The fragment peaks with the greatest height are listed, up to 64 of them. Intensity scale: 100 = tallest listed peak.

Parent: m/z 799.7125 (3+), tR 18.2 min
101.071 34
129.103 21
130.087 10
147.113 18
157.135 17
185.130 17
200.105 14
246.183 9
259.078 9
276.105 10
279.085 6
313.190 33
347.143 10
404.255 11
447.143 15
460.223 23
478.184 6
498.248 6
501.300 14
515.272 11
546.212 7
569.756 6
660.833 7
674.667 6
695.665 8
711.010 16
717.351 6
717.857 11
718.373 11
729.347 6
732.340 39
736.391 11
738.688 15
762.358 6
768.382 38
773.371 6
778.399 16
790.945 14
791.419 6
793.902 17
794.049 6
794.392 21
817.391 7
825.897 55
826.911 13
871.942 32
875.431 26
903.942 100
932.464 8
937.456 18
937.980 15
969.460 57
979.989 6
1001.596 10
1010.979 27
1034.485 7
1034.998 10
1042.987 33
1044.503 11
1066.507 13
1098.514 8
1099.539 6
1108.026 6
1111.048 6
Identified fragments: 147.113 is y1 +K | 246.183 is y2 +V | 404.255 is y4 +SA | 1001.596 is y10 | 501.300 is y10(2+) | 660.833 is y13(2+) +GM(+15.99)D | 717.857 is y14(2+) +N | 768.382 is y15(2+) +T | 825.897 is y16(2+) +D | 875.431 is y17(2+) +V | 903.942 is y18(2+) +G | 969.460 is y19(2+) +M | 1042.987 is y20(2+) +M(+15.99) | 185.130 is b2 +IA | 313.190 is b3 +Q | 460.223 is b4 +M(+15.99) | 129.103 is y1-H2O | 130.087 is y1-NH3 | 793.902 is y16-CH4SO(2+) | 817.391 is y16-NH3(2+) | 871.942 is y18-CH4SO(2+) | 1010.979 is y20-CH4SO(2+) | 1034.485 is y20-NH3(2+) | 1098.514 is y21-NH3(2+) | 729.347 is b7-H2O | 157.135 is a2 | 794.049 is precursor-NH3(3+) | 200.105 is internal-AQ | 276.105 is internal-QM(+15.99) | 279.085 is internal-M(+15.99)M | 347.143 is internal-AQM(+15.99) | 478.184 is internal-AQM(+15.99)M | 101.071 is imm Q
Call: IAQM(+15.99)MGVDTNGM(+15.99)DERGAALSAVK, 0.99
Calculated mass: 2396.1134 Da
Explained intensity: 67%
Species: Acididesulfobacillus acetoxydans
Residues whose order the peaks leave open: I1-A2, G11-D13, E14-L19, S20-A21

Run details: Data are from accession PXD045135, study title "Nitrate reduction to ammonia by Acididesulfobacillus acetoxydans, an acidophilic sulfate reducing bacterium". The sample is from Acididesulfobacillus acetoxydans. The sample: strain: DSM 29876; material: cells; medium: anoxic basal medium with glycerol and yeast extract; time: mid-exponential phase; treatment: sulfate as electron acceptor (20 mM sulfate). Proteolysis was carried out with trypsin. Which instrument and fragmentation? Orbitrap Exploris 480 and HCD.